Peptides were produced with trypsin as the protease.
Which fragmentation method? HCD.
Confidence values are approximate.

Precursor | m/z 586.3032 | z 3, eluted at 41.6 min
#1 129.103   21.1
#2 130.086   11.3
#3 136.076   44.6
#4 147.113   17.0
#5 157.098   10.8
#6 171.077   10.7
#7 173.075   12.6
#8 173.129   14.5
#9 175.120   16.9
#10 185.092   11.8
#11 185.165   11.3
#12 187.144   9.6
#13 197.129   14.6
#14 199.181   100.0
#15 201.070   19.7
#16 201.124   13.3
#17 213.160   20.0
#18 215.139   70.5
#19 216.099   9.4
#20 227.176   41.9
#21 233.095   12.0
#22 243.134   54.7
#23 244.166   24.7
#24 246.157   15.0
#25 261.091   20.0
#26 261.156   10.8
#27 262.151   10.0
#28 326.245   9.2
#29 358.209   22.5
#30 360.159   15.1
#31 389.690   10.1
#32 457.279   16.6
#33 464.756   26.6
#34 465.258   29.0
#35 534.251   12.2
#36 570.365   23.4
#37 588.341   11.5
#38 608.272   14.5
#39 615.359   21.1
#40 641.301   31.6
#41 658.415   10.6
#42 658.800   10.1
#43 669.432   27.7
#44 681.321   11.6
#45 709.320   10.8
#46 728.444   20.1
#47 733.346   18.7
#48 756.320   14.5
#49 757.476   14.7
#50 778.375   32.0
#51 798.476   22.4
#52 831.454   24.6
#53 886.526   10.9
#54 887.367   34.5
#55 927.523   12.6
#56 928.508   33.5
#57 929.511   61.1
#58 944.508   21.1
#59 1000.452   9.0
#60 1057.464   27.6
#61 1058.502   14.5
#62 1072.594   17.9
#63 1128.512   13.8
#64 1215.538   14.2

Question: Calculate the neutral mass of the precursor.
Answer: The m/z less the proton mass (1.00728), all multiplied by 3, is 1755.888 Da.

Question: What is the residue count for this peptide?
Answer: It contains 16 residues.

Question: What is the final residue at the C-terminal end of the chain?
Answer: Arginine, R.

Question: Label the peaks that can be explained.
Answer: y_1 (175.120) | y_2 (246.157) | y_5 (641.301) | y_6 (756.320) | y_7 (887.367) | y_8 (1000.452) | y_9 (1057.464) | y_10 (1128.512) | y_11 (1215.538) | y_11(2+) (608.272) | y_12(2+) (658.800) | y_13(2+) (709.320) | b_2 (227.176) | a_2 (199.181) | int. SAG (216.099) | int. IMD (360.159)

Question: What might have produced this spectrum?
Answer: LILTTSAGIMDHEEAR, very strong, 99%

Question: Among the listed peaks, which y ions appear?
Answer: y1, y2, y5, y6, y7, y8, y9, y10, y11, y12 and y13.

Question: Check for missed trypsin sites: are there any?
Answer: Missed cleavages: none.

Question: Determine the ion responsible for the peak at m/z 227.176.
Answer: Peak at m/z 227.176, assigned b_2: the first 2 residues (LI), charge 1+.

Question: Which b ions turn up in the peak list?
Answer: b2.